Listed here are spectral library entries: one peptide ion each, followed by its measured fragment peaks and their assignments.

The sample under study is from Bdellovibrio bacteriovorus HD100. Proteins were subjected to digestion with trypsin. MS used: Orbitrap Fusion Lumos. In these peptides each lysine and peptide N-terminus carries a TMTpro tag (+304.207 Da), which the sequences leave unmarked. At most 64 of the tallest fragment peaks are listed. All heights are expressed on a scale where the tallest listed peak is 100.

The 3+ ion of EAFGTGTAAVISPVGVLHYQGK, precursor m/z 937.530
[
511.266=100.0;
226.822=89.3;
799.461=86.7 (y4+);
1110.573=67.0 (b9+);
1209.641=60.5 (b10+);
636.399=51.6 (y3+);
555.790=50.9;
508.341=49.8 (y2+);
1401.813=47.3 (y10+);
475.748=43.1;
468.763=39.9 (y5++);
1322.729=37.0 (b11+);
701.411=35.1 (y10++);
1488.844=34.9 (y11+);
1049.604=33.5 (y6+);
1409.759=31.4 (b12+);
1039.531=25.1 (b8+);
605.326=24.4;
603.351=23.1 (y8++);
484.753=23.0;
652.361=22.8 (b3+);
505.292=22.5 (b2+);
520.271=22.4;
810.433=22.3 (b5+);
1325.715=22.2;
968.501=21.3 (b7+);
744.925=21.2 (y11++);
1205.695=21.1 (y8+);
434.256=20.7 (b1+);
546.783=17.7;
709.383=14.4 (b4+);
451.319=13.6 (y1+);
1006.562=13.0 (b18++);
353.218=12.7 (PVGV internal);
867.452=12.7 (b6+);
110.071=12.5 (immonium H);
836.503=12.4;
466.742=12.3;
619.371=12.0 (y3-NH3+);
525.307=11.8 (y6++);
661.867=11.7;
1325.228=11.6;
305.214=10.8 (intact tag);
1601.937=10.3 (y12+);
1391.753=10.1 (b12-H2O+);
886.524=9.6 (y14++);
765.468=9.5;
254.149=9.1 (PVG internal);
705.383=9.1;
992.558=8.9 (y17-NH3++);
1088.092=8.0 (b19++);
440.250=8.0;
909.548=7.5;
1148.671=7.4 (y7+);
618.392=7.4 (y3-H2O+);
251.150=7.3 (LH internal);
574.840=7.3 (y7++);
1152.124=7.2 (b20++);
1875.058=7.1 (b17+);
230.170=6.9;
325.223=6.8;
341.181=6.8 (SPVG internal);
624.368=6.8 (a3+);
405.719=6.5
]
Est. probability: 0.99

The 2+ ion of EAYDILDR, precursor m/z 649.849
[
1138.553=100.0;
1141.562=98.0;
516.313=88.4 (y4+);
783.383=72.9 (b4+);
1137.552=64.5;
175.119=62.9 (y1+);
593.345=60.9;
1143.568=60.6;
865.440=28.4 (y7+);
451.319=28.3;
592.843=25.3;
323.224=22.6;
226.819=22.1;
896.467=20.6 (b5+);
1124.561=20.6;
434.257=16.4 (b1+);
564.404=15.1;
1120.529=13.5;
505.295=13.2 (b2+);
230.170=13.0;
273.119=12.7 (y2-NH3+);
1030.563=11.3;
702.467=10.5;
305.214=9.9 (intact tag);
701.463=9.8;
1126.551=9.3;
517.629=9.1;
403.228=8.7 (y3+);
252.108=7.9;
386.203=7.7 (y3-NH3+);
668.357=7.7 (b3+);
290.146=7.4 (y2+);
1029.558=7.2;
1069.525=6.7;
1028.557=6.5;
631.340=6.0 (y5+);
1066.508=5.8;
251.150=5.6;
430.262=5.6;
350.133=5.6 (AYD internal);
775.940=5.5;
994.483=4.7;
794.403=4.2 (y6+);
374.235=4.2;
708.342=4.2;
964.439=4.0;
640.354=3.9;
967.447=3.9;
719.420=3.9;
894.536=3.9;
326.170=3.8;
623.246=3.7;
1026.552=3.7;
416.263=3.6;
1009.549=3.5 (b6+);
406.262=3.5 (a1+);
365.193=3.5;
233.180=3.4;
1025.538=3.3;
817.494=3.2;
945.545=3.2;
232.176=3.2;
435.222=3.1;
253.092=3.0
]
Est. probability: 0.99

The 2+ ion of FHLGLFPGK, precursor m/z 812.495
[
226.821=100.0;
605.392=57.4 (y3+);
465.781=36.0;
1019.600=30.7 (b6+);
421.258=27.2;
451.318=24.5 (y1+);
589.339=24.0 (b2+);
749.443=22.4;
593.341=21.4;
430.263=21.4;
323.226=20.1;
305.214=19.7 (intact tag);
230.170=16.6;
576.366=15.7;
452.281=15.3 (b1+);
1082.593=15.2;
522.355=14.9;
935.528=14.5;
689.451=14.4;
922.567=13.3 (y6+);
872.528=12.5 (b5+);
419.258=11.9;
662.415=11.9;
1466.854=11.8;
1468.865=11.7;
465.279=11.5;
948.562=11.4;
702.425=11.4 (b3+);
1463.852=11.4;
752.461=11.2 (y4+);
790.500=11.1;
1141.582=10.8;
418.299=10.7;
602.348=10.4;
474.788=10.0;
877.530=9.9;
1139.576=9.7;
272.171=9.4;
759.444=9.4 (b4+);
510.304=8.7 (b6++);
395.753=8.3;
674.426=7.9 (a3+);
388.288=7.4;
549.337=7.2;
1462.863=7.0;
628.347=7.0;
1658.840=6.9;
748.454=6.8;
390.303=6.8;
508.341=6.6 (y2+);
386.749=6.6;
637.868=6.5;
255.145=6.5;
612.882=6.5;
375.227=6.5;
1234.691=6.4;
561.348=6.4 (a2+);
420.757=6.4;
1132.579=6.0;
516.310=5.9;
1035.647=5.8 (y7+);
336.223=5.8;
1511.802=5.8;
395.250=5.7
]
Est. probability: 0.99

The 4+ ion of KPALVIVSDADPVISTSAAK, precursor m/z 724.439
[
860.020=100.0 (b11++ iso1);
859.519=57.8 (b11++);
615.924=42.1 (b6++);
522.356=38.1 (y2+);
559.382=37.8 (b5++);
665.959=28.2 (b7++ iso1);
451.319=27.8 (y1+);
665.458=27.7 (b7++);
593.393=23.2 (y3+);
680.425=19.7 (y4+);
766.989=16.8 (b9++ iso1);
509.848=13.4 (b4++);
766.487=13.0 (b9++);
606.034=12.9;
802.507=12.7 (b10++ iso1);
868.504=12.5 (y6+);
958.080=9.2 (b13++ iso1);
851.014=9.1;
169.133=8.7 (PV-CO internal);
802.007=8.6 (b10++);
197.128=7.7 (PV internal);
444.309=7.7;
737.515=7.2 (b1+);
781.473=7.2 (y5+);
709.474=6.5 (b8++ iso1);
708.975=6.1 (b8++);
908.547=6.0 (b12++ iso1);
226.822=5.9;
410.951=5.6;
369.262=5.2 (b1++);
389.129=5.1 (SDAD internal);
443.975=5.1;
957.580=5.0 (b13++);
488.197=3.5;
453.303=3.2 (b3++);
908.043=2.8 (b12++);
305.213=2.5 (intact tag);
373.256=2.3;
258.108=2.3;
567.679=2.2;
201.123=2.2 (IS internal);
230.170=2.2;
312.155=2.1 (DPV internal);
310.212=2.0 (PVI internal);
1294.732=2.0;
981.610=2.0;
388.287=1.9;
379.234=1.9;
1117.754=1.8 (b5+);
982.589=1.6;
1230.838=1.6 (b6+);
1557.898=1.6;
284.160=1.5;
1719.025=1.5;
240.097=1.4;
1563.915=1.3;
274.102=1.3 (SDA internal);
1290.720=1.3;
233.180=1.3;
1562.913=1.2;
944.083=1.2;
1293.720=1.1;
1018.687=1.1 (b4+)
]
Est. probability: 0.99